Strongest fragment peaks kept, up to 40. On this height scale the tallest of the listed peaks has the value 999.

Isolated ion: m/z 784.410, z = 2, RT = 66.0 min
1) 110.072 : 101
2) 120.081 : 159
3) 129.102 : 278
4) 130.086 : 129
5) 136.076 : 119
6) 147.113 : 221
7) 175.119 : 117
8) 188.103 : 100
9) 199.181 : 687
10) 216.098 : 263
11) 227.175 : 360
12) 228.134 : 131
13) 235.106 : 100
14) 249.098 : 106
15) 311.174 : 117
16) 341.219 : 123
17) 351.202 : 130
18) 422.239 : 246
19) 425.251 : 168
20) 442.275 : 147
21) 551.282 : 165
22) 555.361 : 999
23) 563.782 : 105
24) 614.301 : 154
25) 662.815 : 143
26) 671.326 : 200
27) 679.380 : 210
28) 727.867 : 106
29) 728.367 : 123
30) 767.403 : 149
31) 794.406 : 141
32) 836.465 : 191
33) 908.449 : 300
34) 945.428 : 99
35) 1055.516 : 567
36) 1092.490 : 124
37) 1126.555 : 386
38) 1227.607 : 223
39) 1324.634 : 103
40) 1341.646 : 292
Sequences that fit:
1) ILNTAFNDKEAGFK - 0.99
Molecular formula: C71H110N18O22
Calculated mass: 1566.8042 Da
Backbone bonds with an ion: 12 of 13
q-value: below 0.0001
Protein: CRISPR-associated endonuclease Cas9 (csn1, A0ABN0BEA2)
Protein positions: 647-660
Protein's organism: Helicobacter cinaedi
Measured neutral mass: 1566.805 Da
Order not fixed by the main ion series: G12-F13
Ion assignments: a2 (199.181), y9 (1055.516), y10 (1126.555), b2 (227.175), y8 (908.449), y12 (1341.646), y1-H2O (129.102), internal-NT (216.098), y4 (422.239), y11 (1227.607), y1 (147.113), y6 (679.380), y12(2+) (671.326), y5 (551.282), immonium F (120.081), y11(2+) (614.301), y12-NH3(2+) (662.815), y7 (794.406), internal-LN (228.134), y3 (351.202), y1-NH3 (130.086), b3 (341.219), y13(2+) iso1 (728.367), y13(2+) (727.867), y10(2+) (563.782), y12-NH3 (1324.634), internal-NT-CO (188.103)

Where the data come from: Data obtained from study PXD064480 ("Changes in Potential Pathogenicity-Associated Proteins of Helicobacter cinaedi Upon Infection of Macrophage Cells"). Sample: Helicobacter cinaedi CCUG 18818 = ATCC BAA-847. The sample: strain: ATCC BAA-847. Protease for the digest: trypsin. MS/MS acquired on Q Exactive HF.